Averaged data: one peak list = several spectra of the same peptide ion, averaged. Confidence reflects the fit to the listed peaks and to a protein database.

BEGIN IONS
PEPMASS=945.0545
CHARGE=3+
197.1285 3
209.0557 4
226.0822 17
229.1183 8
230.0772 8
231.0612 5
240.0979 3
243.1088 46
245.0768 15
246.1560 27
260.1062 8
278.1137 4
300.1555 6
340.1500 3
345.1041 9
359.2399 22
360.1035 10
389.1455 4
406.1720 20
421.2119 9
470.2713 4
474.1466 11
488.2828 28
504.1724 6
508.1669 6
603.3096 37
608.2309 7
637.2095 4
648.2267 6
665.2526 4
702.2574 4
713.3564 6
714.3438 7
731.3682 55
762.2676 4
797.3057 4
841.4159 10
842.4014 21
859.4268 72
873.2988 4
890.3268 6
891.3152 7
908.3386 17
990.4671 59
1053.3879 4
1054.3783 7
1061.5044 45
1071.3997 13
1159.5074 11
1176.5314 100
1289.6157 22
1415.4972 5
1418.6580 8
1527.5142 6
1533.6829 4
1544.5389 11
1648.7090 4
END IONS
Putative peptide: NQYDSGDQYNDDEIDAMQQDELAR
How sure: 99%
Formula: C114H169N33O50S
Theoretical neutral mass: 2832.1417 Da
Share of listed intensity explained: 96%
Cleavages seen: 19 of 23
Protein's organism: Escherichia coli
Peak assignments:
226.0822 → b2-NH3
229.1183 → internal ID
230.0772 → internal ND
231.0612 → internal DD
243.1088 → b2
245.0768 → internal DE
246.1560 → y2
260.1062 → internal MQ
278.1137 → internal YN
300.1555 → internal IDA
345.1041 → internal NDD
359.2399 → y3
360.1035 → internal DDE
389.1455 → b3-NH3
406.1720 → b3
421.2119 → y7-H2O²⁺
470.2713 → y4-H2O
474.1466 → internal NDDE
488.2828 → y4
504.1724 → b4-NH3
508.1669 → internal YNDD
603.3096 → y5
608.2309 → b5
648.2267 → b6-NH3
665.2526 → b6
713.3564 → y6-H2O
714.3438 → y6-NH3
731.3682 → y6
762.2676 → b7-H2O
841.4159 → y7-H2O
842.4014 → y7-NH3
859.4268 → y7
890.3268 → b8-H2O
891.3152 → b8-NH3
908.3386 → b8
990.4671 → y8
1053.3879 → b9-H2O
1054.3783 → b9-NH3
1061.5044 → y9
1071.3997 → b9
1159.5074 → y10-NH3
1176.5314 → y10
1289.6157 → y11
1415.4972 → b12
1418.6580 → y12
1527.5142 → b13-NH3
1533.6829 → y13
1544.5389 → b13
1648.7090 → y14

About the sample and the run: Species: Escherichia coli. Precursor fragmentation: HCD.